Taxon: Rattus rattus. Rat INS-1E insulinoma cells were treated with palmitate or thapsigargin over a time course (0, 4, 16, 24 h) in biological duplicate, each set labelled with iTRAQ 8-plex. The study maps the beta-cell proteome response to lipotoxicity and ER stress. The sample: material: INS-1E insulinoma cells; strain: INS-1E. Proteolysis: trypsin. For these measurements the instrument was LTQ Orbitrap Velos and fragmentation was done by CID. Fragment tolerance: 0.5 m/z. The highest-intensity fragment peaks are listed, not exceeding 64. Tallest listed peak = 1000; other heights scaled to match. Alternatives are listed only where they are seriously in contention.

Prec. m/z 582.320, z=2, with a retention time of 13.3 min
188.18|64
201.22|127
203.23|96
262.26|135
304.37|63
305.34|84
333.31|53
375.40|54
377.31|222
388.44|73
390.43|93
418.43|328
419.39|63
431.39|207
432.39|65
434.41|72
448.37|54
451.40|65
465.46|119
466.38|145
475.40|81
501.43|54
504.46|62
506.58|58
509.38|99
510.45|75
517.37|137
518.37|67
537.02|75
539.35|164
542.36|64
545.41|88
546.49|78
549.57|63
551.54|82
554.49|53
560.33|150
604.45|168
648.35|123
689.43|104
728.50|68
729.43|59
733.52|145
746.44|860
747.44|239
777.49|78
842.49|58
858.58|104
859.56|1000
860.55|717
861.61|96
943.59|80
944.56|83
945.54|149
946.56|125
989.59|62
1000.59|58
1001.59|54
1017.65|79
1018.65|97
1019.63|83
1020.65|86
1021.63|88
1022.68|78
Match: [iTRAQ8plex]-LGEEQQR
Reliability: secure
Monoisotopic mass: 1162.6249 Da; Bonds covered: 6 of 6; Precursor neutral mass: 1162.625 Da; Residues the ladder does not order: none
Peak annotations:
188.18|64 ?
201.22|127 ?
203.23|96 ?
262.26|135 ?
304.37|63 ?
305.34|84 ?
333.31|53 ?
375.40|54 ?
377.31|222 ?
388.44|73 ?
390.43|93 a1
418.43|328 b1
419.39|63 b1 13C
431.39|207 y3
432.39|65 y3 13C
434.41|72 ?
448.37|54 ?
451.40|65 ?
465.46|119 ?
466.38|145 ?
475.40|81 b2
501.43|54 ?
504.46|62 ?
506.58|58 ?
509.38|99 ?
510.45|75 ?
517.37|137 ?
518.37|67 ?
537.02|75 ?
539.35|164 ?
542.36|64 y4-H2O
545.41|88 ?
546.49|78 ?
549.57|63 ?
551.54|82 ?
554.49|53 ?
560.33|150 y4
604.45|168 b3
648.35|123 ?
689.43|104 y5
728.50|68 y6-H2O
729.43|59 ?
733.52|145 b4
746.44|860 y6
747.44|239 y6 13C
777.49|78 ?
842.49|58 ?
858.58|104 ?
859.56|1000 ?
860.55|717 ?
861.61|96 b5
943.59|80 ?
944.56|83 ?
945.54|149 ?
946.56|125 ?
989.59|62 b6
1000.59|58 ?
1001.59|54 ?
1017.65|79 ?
1018.65|97 ?
1019.63|83 ?
1020.65|86 ?
1021.63|88 ?
1022.68|78 ?